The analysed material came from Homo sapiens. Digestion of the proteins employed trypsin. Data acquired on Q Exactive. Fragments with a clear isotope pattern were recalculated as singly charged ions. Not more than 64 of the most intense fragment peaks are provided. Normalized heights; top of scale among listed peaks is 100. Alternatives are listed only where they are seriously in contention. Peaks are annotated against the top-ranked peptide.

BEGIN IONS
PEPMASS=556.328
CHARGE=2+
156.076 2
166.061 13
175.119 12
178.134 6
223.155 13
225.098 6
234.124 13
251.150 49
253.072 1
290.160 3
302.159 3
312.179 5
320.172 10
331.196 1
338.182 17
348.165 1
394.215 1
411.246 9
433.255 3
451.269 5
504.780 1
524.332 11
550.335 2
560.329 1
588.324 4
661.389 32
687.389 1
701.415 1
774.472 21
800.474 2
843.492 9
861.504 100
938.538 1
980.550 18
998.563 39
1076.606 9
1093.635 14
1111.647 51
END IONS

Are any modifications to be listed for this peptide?
No, nothing to report.

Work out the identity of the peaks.
y(1) = 175.119 | a(2) = 223.155 | int. HS = 225.098 | b(2) = 251.150 | y(2) = 312.179 | b(3)-H2O = 320.172 | y(5)++ = 331.196 | b(3) = 338.182 | y(3)-NH3 = 394.215 | y(3) = 411.246 | b(4)-H2O = 433.255 | b(4) = 451.269 | y(4) = 524.332 | a(5) = 560.329 | b(5) = 588.324 | y(5) = 661.389 | b(6) = 701.415 | y(6) = 774.472 | b(7) = 800.474 | y(7)-H2O = 843.492 | y(7) = 861.504 | y(8)-H2O = 980.550 | y(8) = 998.563 | precursor = 1111.647

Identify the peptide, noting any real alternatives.
LHSLHIVHR
ID confidence: 99%

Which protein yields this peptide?
Serine/threonine-protein kinase/endoribonuclease IRE2 (ERN2, Q76MJ5), residues 628 to 636.

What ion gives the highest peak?
The ion at m/z 861.504 is y(7), corresponding to the last 7 residues (SLHIVHR), charge 1+.

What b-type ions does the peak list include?
b2, b3, b4, b5, b6 and b7.

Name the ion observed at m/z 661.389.
The peak at m/z 661.389 comes from y(5), that is, the last 5 residues (HIVHR), charge 1+.